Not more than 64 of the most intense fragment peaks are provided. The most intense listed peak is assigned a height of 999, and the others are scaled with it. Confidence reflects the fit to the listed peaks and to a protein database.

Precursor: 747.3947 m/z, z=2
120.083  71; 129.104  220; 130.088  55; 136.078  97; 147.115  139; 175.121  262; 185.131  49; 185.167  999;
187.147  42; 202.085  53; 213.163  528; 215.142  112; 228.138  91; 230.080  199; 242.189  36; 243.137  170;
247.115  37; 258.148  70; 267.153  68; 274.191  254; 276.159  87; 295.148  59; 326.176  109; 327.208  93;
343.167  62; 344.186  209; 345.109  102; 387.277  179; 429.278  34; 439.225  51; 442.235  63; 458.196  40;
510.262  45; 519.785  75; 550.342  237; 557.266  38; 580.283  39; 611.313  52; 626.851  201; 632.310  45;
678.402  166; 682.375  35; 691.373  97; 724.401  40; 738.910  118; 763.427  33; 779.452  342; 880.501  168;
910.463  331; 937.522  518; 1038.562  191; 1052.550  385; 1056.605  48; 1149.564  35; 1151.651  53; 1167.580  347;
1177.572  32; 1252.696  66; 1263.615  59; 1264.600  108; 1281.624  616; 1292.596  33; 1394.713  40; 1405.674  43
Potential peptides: {"VLNDDGTTQYIVR": "99%"}
Calculated monoisotopic mass: 1492.7522 Da; Intensity explained: 66%; Backbone bonds with an ion: 12 of 12; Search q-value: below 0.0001; Precursor neutral mass: 1492.775 Da; Order not shown by the fragments: none
What each peak is:
120.083  71 ?; 129.104  220 ?; 130.088  55 ?; 136.078  97 immonium Y; 147.115  139 ?; 175.121  262 y1; 185.131  49 ?; 185.167  999 a2;
187.147  42 ?; 202.085  53 internal-ND-28; 213.163  528 b2; 215.142  112 ?; 228.138  91 internal-LN; 230.080  199 internal-ND; 242.189  36 ?; 243.137  170 ?;
247.115  37 ?; 258.148  70 ?; 267.153  68 ?; 274.191  254 y2; 276.159  87 ?; 295.148  59 ?; 326.176  109 ?; 327.208  93 b3;
343.167  62 internal-LND; 344.186  209 ?; 345.109  102 internal-NDD; 387.277  179 y3; 429.278  34 ?; 439.225  51 ?; 442.235  63 b4; 458.196  40 internal-LNDD;
510.262  45 ?; 519.785  75 ?; 550.342  237 y4; 557.266  38 b5; 580.283  39 ?; 611.313  52 ?; 626.851  201 ?; 632.310  45 y11-18(2+);
678.402  166 y5; 682.375  35 ?; 691.373  97 ?; 724.401  40 ?; 738.910  118 ?; 763.427  33 ?; 779.452  342 y6; 880.501  168 y7;
910.463  331 ?; 937.522  518 y8; 1038.562  191 ?; 1052.550  385 y9; 1056.605  48 ?; 1149.564  35 y10-18; 1151.651  53 ?; 1167.580  347 y10;
1177.572  32 ?; 1252.696  66 ?; 1263.615  59 y11-18; 1264.600  108 y11-17; 1281.624  616 y11; 1292.596  33 ?; 1394.713  40 y12; 1405.674  43 ?
Likely also present: IETLKGEITAYEK (2+), giving y1 147.115, b2 243.137, y2 276.159, b3 344.186, y3 439.225, y4 510.262, y5 611.313, y6 724.401, y8 910.463, y9 1038.562, b10 1056.605, y10 1151.651, y11 1252.696

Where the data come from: Recorded for this sample: material: bacterial cells; medium: meat simulation medium; time: exponential growth phase. The peptides result from digestion with trypsin. Fragmentation by HCD; spectra measured on Q Exactive HF-X.